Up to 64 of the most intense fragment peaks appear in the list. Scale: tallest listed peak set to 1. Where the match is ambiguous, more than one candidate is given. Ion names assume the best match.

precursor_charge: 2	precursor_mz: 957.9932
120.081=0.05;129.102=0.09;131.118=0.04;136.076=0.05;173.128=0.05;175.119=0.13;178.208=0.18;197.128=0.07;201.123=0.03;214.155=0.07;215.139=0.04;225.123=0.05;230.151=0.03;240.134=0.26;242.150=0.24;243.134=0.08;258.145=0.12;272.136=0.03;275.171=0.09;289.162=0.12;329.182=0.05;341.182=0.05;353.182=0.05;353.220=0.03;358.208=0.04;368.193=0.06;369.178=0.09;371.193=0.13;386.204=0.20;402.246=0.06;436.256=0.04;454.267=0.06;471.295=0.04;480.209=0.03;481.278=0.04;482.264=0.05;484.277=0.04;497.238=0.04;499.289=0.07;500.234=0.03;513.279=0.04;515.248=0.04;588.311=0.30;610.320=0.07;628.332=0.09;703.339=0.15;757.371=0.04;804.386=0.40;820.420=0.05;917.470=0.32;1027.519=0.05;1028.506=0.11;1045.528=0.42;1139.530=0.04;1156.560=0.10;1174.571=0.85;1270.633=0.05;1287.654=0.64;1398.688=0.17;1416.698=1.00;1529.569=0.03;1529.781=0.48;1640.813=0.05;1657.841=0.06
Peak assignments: no ion series assigned
Potential peptides: no reliable match
Precursor neutral mass: 1913.972 Da

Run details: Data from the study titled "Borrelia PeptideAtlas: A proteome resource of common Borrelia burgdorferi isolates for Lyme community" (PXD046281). In terms of species, the sample is from Borreliella burgdorferi. Recorded for this sample: run type: fraction series; strain: B31-5A4; extract: total proteome, high pH reversed-phase fractionation; fraction: fraction 3.